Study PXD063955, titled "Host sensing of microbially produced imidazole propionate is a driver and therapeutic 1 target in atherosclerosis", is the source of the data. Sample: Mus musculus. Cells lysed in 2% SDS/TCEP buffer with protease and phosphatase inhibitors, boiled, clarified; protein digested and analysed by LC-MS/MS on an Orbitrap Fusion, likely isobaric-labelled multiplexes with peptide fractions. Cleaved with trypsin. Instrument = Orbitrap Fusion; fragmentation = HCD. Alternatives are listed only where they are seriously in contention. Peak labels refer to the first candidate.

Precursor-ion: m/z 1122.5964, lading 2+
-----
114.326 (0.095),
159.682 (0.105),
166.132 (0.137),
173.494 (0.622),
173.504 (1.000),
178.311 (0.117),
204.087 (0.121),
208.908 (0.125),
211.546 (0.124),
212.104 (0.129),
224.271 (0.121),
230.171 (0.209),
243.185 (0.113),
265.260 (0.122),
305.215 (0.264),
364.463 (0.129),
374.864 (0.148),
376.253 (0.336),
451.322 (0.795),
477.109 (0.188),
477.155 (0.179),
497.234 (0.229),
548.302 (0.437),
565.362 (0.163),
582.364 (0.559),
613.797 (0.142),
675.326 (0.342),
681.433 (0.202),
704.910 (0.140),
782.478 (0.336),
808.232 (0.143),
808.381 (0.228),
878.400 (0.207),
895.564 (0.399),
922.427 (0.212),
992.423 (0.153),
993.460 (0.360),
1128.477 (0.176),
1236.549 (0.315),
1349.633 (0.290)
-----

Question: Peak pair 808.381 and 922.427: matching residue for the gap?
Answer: With a residue mass of 114.043, asparagine (N) matches the gap of 114.046.

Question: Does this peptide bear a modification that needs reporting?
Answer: Yes, modified as follows: a TMTpro tag on the N-terminus and a TMTpro tag on K15.

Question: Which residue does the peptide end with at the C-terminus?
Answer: That is lysine (K).

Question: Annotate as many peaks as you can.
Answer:
y1 451.32
y2 582.36
y3 681.43
y4 782.48
y5 895.56
b1 376.25
b3 548.30
b5 808.38
b6 922.43
b7 993.46
b9 1236.55
b10 1349.63
cleaved tag 305.22

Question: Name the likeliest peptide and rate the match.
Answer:
1. [TMTpro]-AGDMENAENILTVMK[TMTpro], probability 99%

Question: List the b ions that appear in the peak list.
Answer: b1, b3, b5, b6, b7, b9 and b10.

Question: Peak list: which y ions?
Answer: y1, y2, y3, y4 and y5.

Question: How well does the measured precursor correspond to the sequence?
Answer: The computed m/z is 1122.5966; the error is therefore -0.2 ppm.

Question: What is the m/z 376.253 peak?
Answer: m/z 376.253: b1, the first residue (A), charge 1+.